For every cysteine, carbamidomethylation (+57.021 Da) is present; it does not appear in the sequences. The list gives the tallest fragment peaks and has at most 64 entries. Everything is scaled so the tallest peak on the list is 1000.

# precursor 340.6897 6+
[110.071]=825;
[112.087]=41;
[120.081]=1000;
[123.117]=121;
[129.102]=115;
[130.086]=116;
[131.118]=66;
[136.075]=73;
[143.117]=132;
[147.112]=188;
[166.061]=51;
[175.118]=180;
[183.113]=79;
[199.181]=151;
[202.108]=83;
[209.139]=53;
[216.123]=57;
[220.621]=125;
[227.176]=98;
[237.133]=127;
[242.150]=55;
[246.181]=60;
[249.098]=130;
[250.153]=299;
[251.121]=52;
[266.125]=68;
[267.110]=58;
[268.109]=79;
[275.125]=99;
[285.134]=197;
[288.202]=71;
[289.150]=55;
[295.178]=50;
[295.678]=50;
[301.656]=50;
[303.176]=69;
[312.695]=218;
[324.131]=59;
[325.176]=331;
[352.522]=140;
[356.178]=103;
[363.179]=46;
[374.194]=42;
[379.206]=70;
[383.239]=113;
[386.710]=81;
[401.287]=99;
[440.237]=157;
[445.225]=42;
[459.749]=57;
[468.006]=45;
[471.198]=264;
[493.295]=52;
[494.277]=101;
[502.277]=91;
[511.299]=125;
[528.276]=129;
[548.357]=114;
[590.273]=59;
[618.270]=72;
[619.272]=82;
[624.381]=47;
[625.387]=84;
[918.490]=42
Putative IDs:
#1 AVHHVLDVIHEVLHHQR (almost certain, 99%)
Precursor error: -1.4 ppm
Residues whose order the peaks leave open: A1-H4, V5-D7, V8-I9, E11-L13
Peaks accounted for:
[110.071]=825 [imm H];
[112.087]=41 [imm R-NH3];
[120.081]=1000 [?];
[123.117]=121 [?];
[129.102]=115 [?];
[130.086]=116 [?];
[131.118]=66 [?];
[136.075]=73 [?];
[143.117]=132 [a2];
[147.112]=188 [?];
[166.061]=51 [?];
[175.118]=180 [y1];
[183.113]=79 [?];
[199.181]=151 [?];
[202.108]=83 [?];
[209.139]=53 [?];
[216.123]=57 [?];
[220.621]=125 [y3(2+)];
[227.176]=98 [?];
[237.133]=127 [?];
[242.150]=55 [?];
[246.181]=60 [?];
[249.098]=130 [?];
[250.153]=299 [?];
[251.121]=52 [?];
[266.125]=68 [?];
[267.110]=58 [?];
[268.109]=79 [?];
[275.125]=99 [?];
[285.134]=197 [?];
[288.202]=71 [?];
[289.150]=55 [y4(2+)];
[295.178]=50 [?];
[295.678]=50 [?];
[301.656]=50 [?];
[303.176]=69 [y2];
[312.695]=218 [?];
[324.131]=59 [?];
[325.176]=331 [?];
[352.522]=140 [y8(3+)];
[356.178]=103 [?];
[363.179]=46 [?];
[374.194]=42 [int. VHH];
[379.206]=70 [?];
[383.239]=113 [?];
[386.710]=81 [b7(2+)];
[401.287]=99 [?];
[440.237]=157 [y3];
[445.225]=42 [b4];
[459.749]=57 [y7(2+)];
[468.006]=45 [?];
[471.198]=264 [?];
[493.295]=52 [?];
[494.277]=101 [?];
[502.277]=91 [?];
[511.299]=125 [?];
[528.276]=129 [y8(2+)];
[548.357]=114 [?];
[590.273]=59 [?];
[618.270]=72 [?];
[619.272]=82 [?];
[624.381]=47 [?];
[625.387]=84 [?];
[918.490]=42 [y7]
Likely co-fragmented peptide: FHADFLLQHVK, charge 4, m/z 339.44; its peaks: 147.112 (y1); 246.181 (y2); 285.134 (b2); 383.239 (y3); 471.198 (b4); 511.299 (y4); 618.270 (b5); 624.381 (y5)

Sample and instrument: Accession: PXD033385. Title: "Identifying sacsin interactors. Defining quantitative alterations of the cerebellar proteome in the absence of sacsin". The study covers Homo sapiens and Mus musculus. Sample details: strain: C57BL/6; material: cerebellum; genotype: Sacs knockout; extract: whole tissue lysate (8 M urea); method: Orbitrap Exploris 480. Proteins were digested with trypsin. Ion dissociation was performed by HCD.